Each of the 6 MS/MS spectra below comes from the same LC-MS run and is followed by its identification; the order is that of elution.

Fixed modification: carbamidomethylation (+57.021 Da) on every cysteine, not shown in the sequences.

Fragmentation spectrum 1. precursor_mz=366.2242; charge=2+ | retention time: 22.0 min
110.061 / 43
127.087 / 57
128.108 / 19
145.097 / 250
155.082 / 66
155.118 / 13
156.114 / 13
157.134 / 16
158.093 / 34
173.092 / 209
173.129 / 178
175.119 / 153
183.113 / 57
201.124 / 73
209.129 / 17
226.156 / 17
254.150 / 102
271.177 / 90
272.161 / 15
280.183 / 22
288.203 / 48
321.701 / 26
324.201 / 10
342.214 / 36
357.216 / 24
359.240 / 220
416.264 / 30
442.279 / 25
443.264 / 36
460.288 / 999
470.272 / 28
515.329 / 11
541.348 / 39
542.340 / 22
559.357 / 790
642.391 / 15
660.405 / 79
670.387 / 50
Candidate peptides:
  ATVTALR, probability 99%
Modified residues: none
Molecular formula: C31H58N10O10
Theoretical neutral mass: 730.4337 Da
Order not fixed by the main ion series: none
Peak annotations:
460.288: y4+
559.357: y5+
145.097: a2+
359.240: y3+
173.092: b2+
173.129: internal TV-CO
175.119: y1+
254.150: b3-H2O+
271.177: y2-NH3+
660.405: y6+
201.124: internal TV
155.082: b2-H2O+
183.113: internal TV-H2O
288.203: y2+
541.348: y5-H2O+
342.214: y3-NH3+
443.264: y4-NH3+
158.093: y1-NH3+
321.701: y6-H2O++
442.279: y4-H2O+
357.216: parent-H2O++
280.183: y5++
272.161: b3+
642.391: y6-H2O+

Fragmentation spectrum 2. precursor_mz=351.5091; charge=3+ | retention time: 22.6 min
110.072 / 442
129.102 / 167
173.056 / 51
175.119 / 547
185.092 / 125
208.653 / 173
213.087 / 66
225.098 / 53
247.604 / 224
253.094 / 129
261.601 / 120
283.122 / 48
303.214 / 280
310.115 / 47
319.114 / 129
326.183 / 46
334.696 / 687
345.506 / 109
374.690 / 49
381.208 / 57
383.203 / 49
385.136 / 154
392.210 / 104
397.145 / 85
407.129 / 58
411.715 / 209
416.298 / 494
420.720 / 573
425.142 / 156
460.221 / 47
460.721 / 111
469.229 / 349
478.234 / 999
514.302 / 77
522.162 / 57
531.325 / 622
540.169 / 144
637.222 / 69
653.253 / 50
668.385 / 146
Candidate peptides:
  PDGDHDLKR, probability 99%
Modified residues: none
Molecular formula: C43H69N15O16
Theoretical neutral mass: 1051.5047 Da
Order not fixed by the main ion series: none
Peak annotations:
478.234: y8++
334.696: y5++
531.325: y4+
420.720: y7++
175.119: y1+
416.298: y3+
110.072: imm(H)
469.229: y8-H2O++
303.214: y2+
411.715: y7-H2O++
208.653: y3++
425.142: internal DGDH
385.136: b4+
668.385: y5+
319.114: b6++
253.094: internal DH
185.092: a2+
261.601: b5++
345.506: parent-H2O+++
392.210: y6++
514.302: y4-NH3+
637.222: b6+
213.087: b2+
225.098: internal DH-CO
173.056: internal DG
383.203: y6-H2O++
310.115: internal GDH
326.183: y5-NH3++

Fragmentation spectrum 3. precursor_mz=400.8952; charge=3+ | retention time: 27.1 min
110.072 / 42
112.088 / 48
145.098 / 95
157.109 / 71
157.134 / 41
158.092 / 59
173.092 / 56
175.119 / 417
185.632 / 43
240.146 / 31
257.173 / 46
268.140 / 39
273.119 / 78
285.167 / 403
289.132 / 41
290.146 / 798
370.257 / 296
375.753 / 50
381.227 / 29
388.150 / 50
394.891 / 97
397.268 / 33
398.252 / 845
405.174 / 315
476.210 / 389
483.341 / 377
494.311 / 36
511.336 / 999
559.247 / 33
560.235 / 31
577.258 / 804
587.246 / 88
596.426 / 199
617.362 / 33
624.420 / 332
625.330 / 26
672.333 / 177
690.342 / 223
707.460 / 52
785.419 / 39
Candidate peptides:
  RQLLLTADDR, probability 99%
Modified residues: none
Molecular formula: C50H89N17O17
Theoretical neutral mass: 1199.6622 Da
Order not fixed by the main ion series: R1-Q2
Peak annotations:
511.336: b4+
398.252: b3+
577.258: y5+
290.146: y2+
175.119: y1+
285.167: b2+
476.210: y4+
483.341: a4+
624.420: b5+
405.174: y3+
370.257: a3+
690.342: y6+
596.426: a5+
672.333: y6-H2O+
394.891: parent-H2O+++
145.098: internal TA-CO
273.119: y2-NH3+
157.109: y1-H2O+
158.092: y1-NH3+
173.092: internal TA
707.460: b6-H2O+
388.150: y3-NH3+
112.088: imm(R-NH3)
257.173: a2+
289.132: y5++
268.140: b2-NH3+
785.419: y7-H2O+
494.311: b4-NH3+
559.247: y5-H2O+
560.235: y5-NH3+
381.227: b3-NH3+

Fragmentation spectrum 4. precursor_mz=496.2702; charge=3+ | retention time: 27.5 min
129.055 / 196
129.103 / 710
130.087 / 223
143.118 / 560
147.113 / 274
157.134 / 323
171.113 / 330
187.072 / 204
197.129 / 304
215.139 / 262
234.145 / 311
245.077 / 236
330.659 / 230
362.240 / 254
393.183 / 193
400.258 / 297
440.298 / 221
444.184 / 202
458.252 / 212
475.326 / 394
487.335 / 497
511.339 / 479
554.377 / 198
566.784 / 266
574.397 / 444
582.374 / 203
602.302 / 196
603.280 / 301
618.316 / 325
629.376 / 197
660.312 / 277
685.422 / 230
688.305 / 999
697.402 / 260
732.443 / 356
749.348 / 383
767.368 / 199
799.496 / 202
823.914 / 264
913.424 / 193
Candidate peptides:
  DDGRPFPQVIKSK, probability 99%
Modified residues: none
Molecular formula: C66H107N19O20
Theoretical neutral mass: 1485.7940 Da
Order not fixed by the main ion series: D1-R4, P5-F6
Peak annotations:
688.305: b6+
129.103: y1-H2O+
574.397: y5+
475.326: y4+
234.145: y2+
400.258: y7++
660.312: a6+
147.113: y1+
362.240: y3+
685.422: y6-NH3+
130.087: y1-NH3+
458.252: internal GRPF
799.496: y7+
444.184: b4+
913.424: b8+
393.183: b7++

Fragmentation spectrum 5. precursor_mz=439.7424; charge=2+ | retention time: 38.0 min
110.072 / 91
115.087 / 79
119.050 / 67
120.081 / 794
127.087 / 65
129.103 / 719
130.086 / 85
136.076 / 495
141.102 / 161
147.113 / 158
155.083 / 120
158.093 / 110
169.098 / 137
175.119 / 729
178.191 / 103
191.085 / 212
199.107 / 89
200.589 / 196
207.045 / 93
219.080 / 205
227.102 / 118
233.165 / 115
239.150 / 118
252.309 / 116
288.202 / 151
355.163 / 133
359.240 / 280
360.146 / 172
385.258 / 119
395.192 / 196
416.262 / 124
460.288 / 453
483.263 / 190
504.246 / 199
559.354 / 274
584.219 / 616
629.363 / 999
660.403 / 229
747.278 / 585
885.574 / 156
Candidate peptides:
  M(+15.99)ATVTALR, probability 99%
Modified residues: oxidation on M1
Molecular formula: C36H67N11O12S
Theoretical neutral mass: 877.4691 Da
Order not fixed by the main ion series: M1-A2
Peak annotations:
175.119: y1+
460.288: y4+
359.240: y3+
559.354: y5+
660.403: y6+
191.085: a2+
219.080: b2+
288.202: y2+
155.083: b2-CH4SO+
158.093: y1-NH3+

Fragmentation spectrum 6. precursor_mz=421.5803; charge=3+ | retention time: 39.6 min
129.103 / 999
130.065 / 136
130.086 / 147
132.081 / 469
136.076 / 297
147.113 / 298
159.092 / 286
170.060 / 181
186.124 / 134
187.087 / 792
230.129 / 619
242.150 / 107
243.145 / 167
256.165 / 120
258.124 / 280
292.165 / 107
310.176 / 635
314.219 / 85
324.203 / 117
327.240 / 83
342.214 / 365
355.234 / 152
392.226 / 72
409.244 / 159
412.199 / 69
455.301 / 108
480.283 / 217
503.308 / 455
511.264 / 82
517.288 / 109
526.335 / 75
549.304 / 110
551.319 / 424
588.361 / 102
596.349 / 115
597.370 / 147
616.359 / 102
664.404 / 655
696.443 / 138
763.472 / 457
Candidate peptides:
  (+42.01)-VTEKVLAAVYK, probability 90%
Modified residues: acetylation on the N-terminus
Molecular formula: C59H99N13O17
Theoretical neutral mass: 1261.7282 Da
Order not fixed by the main ion series: V1-K4
Peak annotations:
129.103: y1-H2O+
664.404: y6+
310.176: y2+
763.472: y7+
551.319: y5+
147.113: y1+
136.076: imm(Y)
480.283: y4+
409.244: y3+
355.234: internal VLAA
130.086: y1-NH3+
256.165: internal LAA
292.165: y2-H2O+
242.150: internal AAV

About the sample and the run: This one is from Homo sapiens. How were the ions fragmented? By HCD.